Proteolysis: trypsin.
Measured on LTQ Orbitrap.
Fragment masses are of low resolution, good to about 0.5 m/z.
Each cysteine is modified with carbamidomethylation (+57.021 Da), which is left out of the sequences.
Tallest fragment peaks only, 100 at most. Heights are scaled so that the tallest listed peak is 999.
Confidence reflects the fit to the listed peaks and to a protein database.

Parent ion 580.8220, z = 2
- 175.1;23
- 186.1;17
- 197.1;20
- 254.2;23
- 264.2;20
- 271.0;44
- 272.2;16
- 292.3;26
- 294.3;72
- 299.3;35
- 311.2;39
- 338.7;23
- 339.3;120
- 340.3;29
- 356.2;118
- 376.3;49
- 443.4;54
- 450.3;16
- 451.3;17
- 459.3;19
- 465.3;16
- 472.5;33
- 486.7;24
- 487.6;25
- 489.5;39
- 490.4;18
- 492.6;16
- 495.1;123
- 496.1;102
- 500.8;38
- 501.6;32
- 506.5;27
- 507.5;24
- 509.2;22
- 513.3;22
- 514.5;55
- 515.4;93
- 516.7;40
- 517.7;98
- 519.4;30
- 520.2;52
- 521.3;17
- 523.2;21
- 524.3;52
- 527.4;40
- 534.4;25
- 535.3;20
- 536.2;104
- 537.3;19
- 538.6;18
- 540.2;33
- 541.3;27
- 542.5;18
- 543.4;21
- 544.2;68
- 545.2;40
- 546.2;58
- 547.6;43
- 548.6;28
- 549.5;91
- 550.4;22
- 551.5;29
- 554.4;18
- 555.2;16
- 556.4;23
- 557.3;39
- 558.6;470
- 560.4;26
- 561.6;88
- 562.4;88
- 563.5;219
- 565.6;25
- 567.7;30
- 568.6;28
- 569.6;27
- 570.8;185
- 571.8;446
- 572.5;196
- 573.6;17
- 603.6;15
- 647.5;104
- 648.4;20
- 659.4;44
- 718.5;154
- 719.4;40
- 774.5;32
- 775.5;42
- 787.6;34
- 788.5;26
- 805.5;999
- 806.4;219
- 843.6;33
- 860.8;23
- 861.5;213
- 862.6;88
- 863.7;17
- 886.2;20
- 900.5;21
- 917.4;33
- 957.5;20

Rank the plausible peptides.
  GNALSKTERGK: 98%

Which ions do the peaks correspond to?
339.3 b4-NH3 | 356.2 b4 | 571.8 prec-H2O++ | 718.5 y6 | 719.4 y6 M+1 | 805.5 y7 | 806.4 y7 M+1 | 900.5 y8-H2O

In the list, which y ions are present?
y6 and y7.

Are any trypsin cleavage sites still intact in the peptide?
2 skipped, after K6 and R9.